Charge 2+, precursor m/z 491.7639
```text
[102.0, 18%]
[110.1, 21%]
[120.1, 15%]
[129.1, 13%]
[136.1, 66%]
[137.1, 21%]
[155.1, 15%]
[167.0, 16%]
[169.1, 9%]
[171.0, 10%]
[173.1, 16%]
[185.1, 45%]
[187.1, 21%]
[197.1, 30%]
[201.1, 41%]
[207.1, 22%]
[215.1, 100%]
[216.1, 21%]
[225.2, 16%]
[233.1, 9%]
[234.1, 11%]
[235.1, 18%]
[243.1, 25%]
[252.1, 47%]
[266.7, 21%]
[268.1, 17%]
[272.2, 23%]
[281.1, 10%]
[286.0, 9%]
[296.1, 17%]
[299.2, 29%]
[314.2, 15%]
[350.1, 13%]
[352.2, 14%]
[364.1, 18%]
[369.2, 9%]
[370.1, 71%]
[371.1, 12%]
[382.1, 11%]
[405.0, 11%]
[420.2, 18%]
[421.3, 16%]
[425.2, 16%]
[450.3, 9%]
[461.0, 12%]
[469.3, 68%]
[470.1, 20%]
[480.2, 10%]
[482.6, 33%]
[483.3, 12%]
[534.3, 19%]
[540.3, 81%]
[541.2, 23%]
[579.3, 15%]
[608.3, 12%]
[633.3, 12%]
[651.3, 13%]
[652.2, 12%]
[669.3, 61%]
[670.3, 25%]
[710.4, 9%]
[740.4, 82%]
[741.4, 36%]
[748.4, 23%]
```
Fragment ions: 185.1 [y1 +R[Label:13C(6)15N(4)]]; 299.2 [y3 +GG]; 370.1 [y4 +A]; 469.3 [y5 +V]; 235.1 [y5^2]; 540.3 [y6 +A]; 669.3 [y7 +E]; 740.4 [y8 +A]; 243.1 [b2 +EL]; 314.2 [b3 +A]; 352.2 [y4-H2O]; 651.3 [y7-H2O]; 296.1 [b3-H2O]; 425.2 [b4-H2O]; 102.0 [a1]; 215.1 [a2]; 225.2 [b2-H2O or y2-NH3]; 482.6 [precursor-H2O^2]; 371.1 [y4 M+1]; 470.1 [y5 M+1]; 541.2 [y6 M+1]; 670.3 [y7 M+1]
Best match: ELAEAVAGGR[Label:13C(6)15N(4)] (prob. 0.99)
PTMs: a heavy SILAC label on R10
Monoisotopic mass: 981.5119 Da
Error: +1.4 ppm
Matched intensity: 51%
Backbone bonds with an ion: 7 of 9
From protein: SUMO-activating enzyme subunit 2 (UBA2, Q9UBT2)
Observed mass: 981.513 Da

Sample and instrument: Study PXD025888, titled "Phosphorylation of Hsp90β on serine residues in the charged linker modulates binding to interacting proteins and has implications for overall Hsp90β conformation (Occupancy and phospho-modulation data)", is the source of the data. This one is from Homo sapiens. Instrument | Orbitrap Fusion. The fragment scans are low resolution (about ±0.5 m/z).